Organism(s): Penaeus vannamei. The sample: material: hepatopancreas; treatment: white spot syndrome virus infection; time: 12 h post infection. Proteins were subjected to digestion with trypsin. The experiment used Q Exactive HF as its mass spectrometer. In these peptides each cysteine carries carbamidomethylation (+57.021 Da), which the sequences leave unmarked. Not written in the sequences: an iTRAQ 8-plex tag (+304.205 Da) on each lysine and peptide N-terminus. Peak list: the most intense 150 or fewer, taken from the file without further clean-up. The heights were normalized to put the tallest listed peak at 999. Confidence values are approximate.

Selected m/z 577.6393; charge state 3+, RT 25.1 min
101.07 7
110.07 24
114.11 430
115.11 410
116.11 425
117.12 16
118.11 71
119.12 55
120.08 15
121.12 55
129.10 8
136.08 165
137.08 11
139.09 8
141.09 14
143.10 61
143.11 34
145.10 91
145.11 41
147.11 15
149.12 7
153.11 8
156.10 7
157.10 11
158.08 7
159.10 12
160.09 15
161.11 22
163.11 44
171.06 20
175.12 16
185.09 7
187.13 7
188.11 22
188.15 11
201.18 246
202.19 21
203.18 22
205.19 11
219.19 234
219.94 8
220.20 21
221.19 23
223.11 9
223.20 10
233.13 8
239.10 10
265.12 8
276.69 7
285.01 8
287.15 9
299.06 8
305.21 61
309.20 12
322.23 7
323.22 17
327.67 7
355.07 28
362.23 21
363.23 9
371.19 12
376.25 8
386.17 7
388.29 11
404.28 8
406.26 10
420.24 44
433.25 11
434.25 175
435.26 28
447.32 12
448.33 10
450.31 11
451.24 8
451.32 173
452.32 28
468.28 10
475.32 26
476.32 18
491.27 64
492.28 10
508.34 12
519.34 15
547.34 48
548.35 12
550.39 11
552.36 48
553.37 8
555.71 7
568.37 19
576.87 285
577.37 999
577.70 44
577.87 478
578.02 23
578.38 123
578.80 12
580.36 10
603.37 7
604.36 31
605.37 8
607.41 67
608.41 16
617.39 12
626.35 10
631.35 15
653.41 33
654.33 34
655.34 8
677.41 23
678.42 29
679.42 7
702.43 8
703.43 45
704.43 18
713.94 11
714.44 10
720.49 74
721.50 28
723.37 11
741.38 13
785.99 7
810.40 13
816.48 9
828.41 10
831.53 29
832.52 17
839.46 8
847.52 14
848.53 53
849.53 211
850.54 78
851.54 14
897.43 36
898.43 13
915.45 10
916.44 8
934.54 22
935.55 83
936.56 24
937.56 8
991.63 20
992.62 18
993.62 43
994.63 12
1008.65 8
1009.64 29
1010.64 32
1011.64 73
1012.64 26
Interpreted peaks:
114.11,tag reporter
115.11,tag reporter
116.11,tag reporter
117.12,tag reporter
118.11,tag reporter
119.12,tag reporter
121.12,tag reporter
136.08,Imm-Y
137.08,Imm-Y M+1
276.69,y2++
305.21,tag ion
420.24,b1+
451.32,y1+
452.32,y1+ M+1
491.27,b2+
492.28,b2+ M+1
552.36,y2+
553.37,y2+ M+1
626.35,a3+
653.41,y3+
723.37,b4-H2O+
741.38,b4+
810.40,b5-H2O+
816.48,y4+
828.41,b5+
897.43,b6-H2O+
898.43,b6-H2O+ M+1
915.45,b6+
Possible peptides:
  DAYSSSYTTK, 0.99
Modifications: only the fixed ones | Calculated mass: 1729.8984 Da | Precursor error: -1.3 ppm | Explained intensity: 31% | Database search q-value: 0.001 | Order taken from the database: Y3-S4